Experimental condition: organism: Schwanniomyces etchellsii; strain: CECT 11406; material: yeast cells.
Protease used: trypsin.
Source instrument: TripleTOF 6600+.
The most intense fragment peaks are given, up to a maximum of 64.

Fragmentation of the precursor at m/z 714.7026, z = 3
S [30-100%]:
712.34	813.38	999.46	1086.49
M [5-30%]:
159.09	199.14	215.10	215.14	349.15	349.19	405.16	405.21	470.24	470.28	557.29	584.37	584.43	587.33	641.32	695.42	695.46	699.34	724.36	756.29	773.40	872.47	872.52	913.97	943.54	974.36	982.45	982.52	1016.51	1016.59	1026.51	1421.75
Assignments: {"349.19": "y3 +MAK", "712.34": "y6 +AYE", "813.38": "y7 +T", "999.46": "y8 +W", "1086.49": "y9 +S", "872.47": "b8", "943.54": "b9 +A", "982.45": "y8-NH3", "470.28": "b4-H2O", "159.09": "W immonium"}
Candidate sequences:
* IIFNVPSTAISWTAYEMAK	90%
Calculated mass: 2141.0867 Da
Precursor error: -0.3 ppm
Explained intensity: 43%
Backbone bonds with an ion: 7 of 18